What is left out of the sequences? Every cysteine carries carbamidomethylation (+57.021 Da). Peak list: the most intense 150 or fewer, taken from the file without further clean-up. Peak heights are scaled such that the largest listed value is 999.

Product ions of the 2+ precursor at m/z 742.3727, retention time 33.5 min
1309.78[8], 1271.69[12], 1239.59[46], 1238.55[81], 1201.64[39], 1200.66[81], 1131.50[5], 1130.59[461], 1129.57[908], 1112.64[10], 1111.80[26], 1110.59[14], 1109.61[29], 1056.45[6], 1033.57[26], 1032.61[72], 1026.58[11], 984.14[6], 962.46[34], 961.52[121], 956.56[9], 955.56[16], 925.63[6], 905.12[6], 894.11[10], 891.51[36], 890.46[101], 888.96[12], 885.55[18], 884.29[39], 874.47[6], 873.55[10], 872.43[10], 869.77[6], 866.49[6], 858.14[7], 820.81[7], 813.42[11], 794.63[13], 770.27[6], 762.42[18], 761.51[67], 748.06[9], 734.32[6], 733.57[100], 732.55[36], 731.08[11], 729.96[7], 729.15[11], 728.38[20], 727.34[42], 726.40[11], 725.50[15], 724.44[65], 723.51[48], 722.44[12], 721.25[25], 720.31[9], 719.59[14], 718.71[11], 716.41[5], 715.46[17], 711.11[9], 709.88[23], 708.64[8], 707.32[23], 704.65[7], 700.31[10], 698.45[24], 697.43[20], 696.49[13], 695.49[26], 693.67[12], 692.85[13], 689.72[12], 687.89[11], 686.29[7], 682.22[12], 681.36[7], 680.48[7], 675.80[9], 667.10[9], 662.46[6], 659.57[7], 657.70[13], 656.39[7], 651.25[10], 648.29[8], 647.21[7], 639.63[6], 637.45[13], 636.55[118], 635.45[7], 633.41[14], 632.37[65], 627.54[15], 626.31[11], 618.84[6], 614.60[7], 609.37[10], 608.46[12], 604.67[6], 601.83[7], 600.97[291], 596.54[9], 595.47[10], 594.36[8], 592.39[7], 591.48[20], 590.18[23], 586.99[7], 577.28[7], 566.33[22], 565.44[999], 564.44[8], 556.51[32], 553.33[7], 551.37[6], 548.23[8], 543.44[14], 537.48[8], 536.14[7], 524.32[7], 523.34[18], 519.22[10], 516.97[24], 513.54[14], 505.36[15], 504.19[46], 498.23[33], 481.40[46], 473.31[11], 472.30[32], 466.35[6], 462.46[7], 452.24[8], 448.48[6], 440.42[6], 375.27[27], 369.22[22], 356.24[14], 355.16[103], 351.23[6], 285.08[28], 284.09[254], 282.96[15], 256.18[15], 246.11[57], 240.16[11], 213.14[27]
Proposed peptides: {"(+27.99)-ALAAPAAEEKEEAR": "strong"}
Modified residues: formylation on the N-terminus | Mass error: -0.4 ppm | Bonds covered: 11 of 13 | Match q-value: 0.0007 | From protein: Large neutral amino acids transporter small subunit 1 (SLC7A5, Q01650) | Location: 10-23 | Measured neutral mass: 1482.731 Da | Order not shown by the fragments: A1-L2, A13-R14
Annotated peaks: 246.11: y2, 375.27: y3, 504.19: y4, 632.37: y5, 761.51: y6, 890.46: y7, 961.52: y8, 481.40: y8(2+), 1032.61: y9, 516.97: y9(2+), 1129.57: y10, 565.44: y10(2+), 1200.66: y11, 600.97: y11(2+), 636.55: y12(2+), 213.14: b2, 284.09: b3, 355.16: b4, 723.51: b8, 1109.61: b11, 1238.55: b12, 695.49: a8, 733.57: precursor-H2O(2+), 356.24: b4+i, 633.41: y5+i, 762.42: y6+i, 891.51: y7+i, 1033.57: y9+i, 1110.59: b11+i, 1130.59: y10+i, 1201.64: y11+i, 1239.59: b12+i

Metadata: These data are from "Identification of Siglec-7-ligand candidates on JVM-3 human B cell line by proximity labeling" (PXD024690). The sample was taken from Homo sapiens. Proteins were digested with trypsin. Spectra were recorded on LTQ Orbitrap Elite using CID fragmentation. Fragment tolerance: 0.5 m/z.